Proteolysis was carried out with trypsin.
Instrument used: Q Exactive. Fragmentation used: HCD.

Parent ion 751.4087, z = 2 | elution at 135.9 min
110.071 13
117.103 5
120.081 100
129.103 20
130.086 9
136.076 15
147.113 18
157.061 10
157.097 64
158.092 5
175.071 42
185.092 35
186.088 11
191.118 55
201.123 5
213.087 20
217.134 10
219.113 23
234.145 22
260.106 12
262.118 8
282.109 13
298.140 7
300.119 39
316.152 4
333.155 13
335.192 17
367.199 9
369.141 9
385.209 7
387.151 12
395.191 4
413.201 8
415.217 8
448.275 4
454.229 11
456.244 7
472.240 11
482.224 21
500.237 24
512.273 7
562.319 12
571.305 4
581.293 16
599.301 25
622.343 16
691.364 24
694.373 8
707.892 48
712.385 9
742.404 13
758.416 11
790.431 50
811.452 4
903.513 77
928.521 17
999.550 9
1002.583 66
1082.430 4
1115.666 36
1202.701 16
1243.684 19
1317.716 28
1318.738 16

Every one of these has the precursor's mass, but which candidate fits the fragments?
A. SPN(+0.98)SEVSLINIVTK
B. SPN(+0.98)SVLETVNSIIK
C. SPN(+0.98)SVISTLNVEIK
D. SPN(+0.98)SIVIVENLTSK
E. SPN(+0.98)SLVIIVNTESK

D, SPN(+0.98)SIVIVENLTSK. b and y ion matches: 8 for A, 10 for B, 10 for C, 20 for D and 15 for E.

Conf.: almost certain
Peak assignments: {"903.513": "y8+", "1002.583": "y9+", "157.097": "a2+", "790.431": "y7+", "707.892": "y13++", "300.119": "b3+", "1115.666": "y10+", "185.092": "b2+", "1317.716": "y12+", "599.301": "b6+", "500.237": "b5+", "691.364": "y6+", "234.145": "y2+", "482.224": "b5-H2O+", "129.103": "y1-H2O+", "213.087": "int PN(+0.98)", "147.113": "y1+", "335.192": "y3+", "1202.701": "y11+", "581.293": "b6-H2O+", "282.109": "b3-H2O+", "742.404": "p-H2O++", "387.151": "b4+", "562.319": "y5+", "472.240": "a5+", "369.141": "b4-H2O+", "712.385": "b7+", "130.086": "y1-NH3+", "415.217": "int N(+0.98)SIV", "413.201": "int PN(+0.98)SI", "694.373": "b7-H2O+", "512.273": "int PN(+0.98)SIV", "456.244": "int IVEN", "298.140": "int N(+0.98)SI-H2O", "201.123": "int SI", "811.452": "b8+", "448.275": "y4+", "316.152": "int N(+0.98)SI", "571.305": "a6+"}